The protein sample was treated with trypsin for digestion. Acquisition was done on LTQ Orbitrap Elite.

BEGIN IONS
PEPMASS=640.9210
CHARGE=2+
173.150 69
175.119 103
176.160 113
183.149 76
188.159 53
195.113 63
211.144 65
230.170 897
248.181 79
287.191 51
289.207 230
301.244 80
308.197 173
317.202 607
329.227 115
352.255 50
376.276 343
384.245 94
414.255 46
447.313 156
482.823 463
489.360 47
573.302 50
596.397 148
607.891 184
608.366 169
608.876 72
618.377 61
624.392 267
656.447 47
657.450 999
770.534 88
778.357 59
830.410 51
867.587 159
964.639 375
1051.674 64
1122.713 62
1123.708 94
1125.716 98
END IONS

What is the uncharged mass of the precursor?
1279.827 Da, calculated as (m/z − 1.00728) × 2.

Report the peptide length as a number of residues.
Residue count: 8.

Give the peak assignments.
183.149: internal PI-28 | 195.113: internal PP | 211.144: internal PI | 230.170: intact tag | 289.207: a1 | 308.197: internal PPI | 317.202: b1 | 329.227: y4(2+) | 376.276: y1 | 414.255: b2 | 447.313: y2 | 482.823: y7(2+) | 596.397: a4 | 624.392: b4 | 657.450: y4 | 770.534: y5 | 867.587: y6 | 964.639: y7

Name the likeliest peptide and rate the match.
[+229.1629]-SPPIPLAK[+229.1629]
Posterior probability: 99%
Alternatives: n/a

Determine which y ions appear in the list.
y1, y2, y4, y5, y6 and y7.